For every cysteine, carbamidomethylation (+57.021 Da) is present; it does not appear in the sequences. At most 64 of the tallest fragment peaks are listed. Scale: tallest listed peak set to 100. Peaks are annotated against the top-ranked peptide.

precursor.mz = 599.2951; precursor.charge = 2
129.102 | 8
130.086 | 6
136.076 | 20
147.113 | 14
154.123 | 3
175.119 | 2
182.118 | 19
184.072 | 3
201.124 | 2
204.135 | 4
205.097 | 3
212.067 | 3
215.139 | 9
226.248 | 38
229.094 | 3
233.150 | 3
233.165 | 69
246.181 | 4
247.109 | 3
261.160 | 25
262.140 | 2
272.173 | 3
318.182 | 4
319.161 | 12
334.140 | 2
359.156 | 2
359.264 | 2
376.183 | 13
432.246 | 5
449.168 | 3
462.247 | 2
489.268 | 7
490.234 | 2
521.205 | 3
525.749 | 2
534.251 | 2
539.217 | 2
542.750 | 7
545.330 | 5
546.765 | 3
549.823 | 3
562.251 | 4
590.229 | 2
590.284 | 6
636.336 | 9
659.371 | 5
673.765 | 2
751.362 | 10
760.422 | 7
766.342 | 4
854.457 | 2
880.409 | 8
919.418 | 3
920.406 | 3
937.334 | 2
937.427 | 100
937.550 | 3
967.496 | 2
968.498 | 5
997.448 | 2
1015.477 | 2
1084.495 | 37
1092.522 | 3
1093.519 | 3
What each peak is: 937.427 y8, 233.165 a2, 1084.495 y9, 261.160 b2, 147.113 y1, 376.183 y3, 751.362 y6, 636.336 y5, 129.102 y1-H2O, 880.409 y7, 542.750 y9++, 489.268 y4, 130.086 y1-NH3, 590.284 parent-H2O++, 318.182 b3, 562.251 b5, 919.418 b8-NH3, 205.097 FG internal, 449.168 FGED internal, 920.406 y8-NH3, 334.140 FGE internal, 359.156 y3-NH3, 262.140 y2
Best match: IFGEDFLNDK
Posterior probability: 99%
Mods: none | Theoretical neutral mass: 1196.5714 Da | Precursor mass error: +3.6 ppm | Bonds covered: 9 of 9 | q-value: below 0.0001 | Precursor neutral mass: 1196.576 Da | Residues the ladder does not order: none

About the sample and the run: Sample species: Arabidopsis thaliana. Sample conditions: strain: Col-0; genotype: wild type; material: root; treatment: abscisic acid (ABA); dose: 50 µM; time: 0 min; extract: phosphopeptide enrichment (HAMMOC). Cleaved with trypsin. MS2 spectra: HCD, acquired on Q Exactive.